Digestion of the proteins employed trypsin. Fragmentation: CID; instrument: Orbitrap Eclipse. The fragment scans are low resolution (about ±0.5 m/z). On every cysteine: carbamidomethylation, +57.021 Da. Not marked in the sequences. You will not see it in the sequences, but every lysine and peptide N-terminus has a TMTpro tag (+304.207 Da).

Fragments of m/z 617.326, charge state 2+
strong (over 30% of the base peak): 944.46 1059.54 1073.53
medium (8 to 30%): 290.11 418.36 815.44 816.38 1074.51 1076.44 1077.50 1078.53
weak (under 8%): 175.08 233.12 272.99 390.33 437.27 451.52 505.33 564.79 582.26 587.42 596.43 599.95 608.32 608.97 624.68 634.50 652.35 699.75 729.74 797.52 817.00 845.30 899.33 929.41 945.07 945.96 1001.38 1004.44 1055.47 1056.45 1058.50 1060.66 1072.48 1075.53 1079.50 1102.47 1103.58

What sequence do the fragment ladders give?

Neutral precursor mass: 1232.637 Da, from m/z 617.326 at charge 2+.

In the y series, reading runs from the C-terminus and begins at water plus a proton (19.018):
y1 175.08: +156.06 = R
y2 290.11: +115.03 = D
y? 816.38: +526.27 = residues left unassigned
Subtract the last y ion from the whole peptide (MH+): 417.26 = L/I with the terminal +304.21

b series, read from the N-terminus, beginning at a proton (1.007):
b1 418.36: +417.35 = L/I with the terminal +304.21
b2 505.33: +86.97 = S
b3 652.35: +147.02 = F
b4 815.44: +163.09 = Y
b5 944.46: +129.02 = E
b6 1059.54: +115.08 = D
Whole peptide (MH+, less water) minus the last b ion: 156.09 = R

Matched to ISFYEDR, 1232.636 Da calc. These steps cannot tell L from I.

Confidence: 0.99
Annotated peaks: 944.46 [b5], 1059.54 [b6], 290.11 [y2], 816.38 [y6], 815.44 [b4], 418.36 [b1], 608.32 [prec-H2O++], 652.35 [b3], 390.33 [a1], 175.08 [y1], 505.33 [b2], 272.99 [y2-NH3], 1060.66 [b6 iso1]